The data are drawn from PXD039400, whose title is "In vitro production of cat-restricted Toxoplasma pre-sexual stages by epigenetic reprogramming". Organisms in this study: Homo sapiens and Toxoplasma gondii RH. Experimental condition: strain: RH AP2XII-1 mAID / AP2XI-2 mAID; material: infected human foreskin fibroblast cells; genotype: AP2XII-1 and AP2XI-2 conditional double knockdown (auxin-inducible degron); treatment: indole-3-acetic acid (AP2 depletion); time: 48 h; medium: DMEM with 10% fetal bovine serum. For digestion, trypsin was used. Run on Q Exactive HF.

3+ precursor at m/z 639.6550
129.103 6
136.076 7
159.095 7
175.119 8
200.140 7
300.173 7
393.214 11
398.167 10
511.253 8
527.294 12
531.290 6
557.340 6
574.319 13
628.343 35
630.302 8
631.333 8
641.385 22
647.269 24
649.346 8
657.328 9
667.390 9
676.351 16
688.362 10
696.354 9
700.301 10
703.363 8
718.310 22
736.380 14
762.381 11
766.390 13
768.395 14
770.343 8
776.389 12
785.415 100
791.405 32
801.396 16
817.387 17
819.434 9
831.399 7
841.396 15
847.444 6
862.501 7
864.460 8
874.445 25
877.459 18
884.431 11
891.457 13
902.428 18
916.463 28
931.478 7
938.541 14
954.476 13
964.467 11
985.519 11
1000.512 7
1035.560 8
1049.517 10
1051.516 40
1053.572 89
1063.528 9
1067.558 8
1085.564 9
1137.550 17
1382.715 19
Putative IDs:
  IAPDFTADAVMPNGEIQK (high, 90%)
PTMs: none
Theoretical neutral mass: 1915.9350 Da
Precursor mass error: +4.3 ppm
Backbone bonds with an ion: 6 of 17
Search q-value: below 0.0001
Protein: Peroxiredoxin 3 (BN1205_025170, A0A0F7V1V9)
Residues: 91-108
Neutral mass: 1915.943 Da
Peak identities: 129.103 [y(1)-H2O]; 393.214 [y(7)++]; 398.167 [internal PNGE]; 511.253 [internal PNGEI]; 574.319 [y(5)]; 647.269 [internal PDFTAD]; 688.362 [y(6)]; 768.395 [y(7)-NH3]; 785.415 [y(7)]; 831.399 [b(8)]; 884.431 [b(9)-H2O]; 902.428 [b(9)]; 916.463 [y(8)]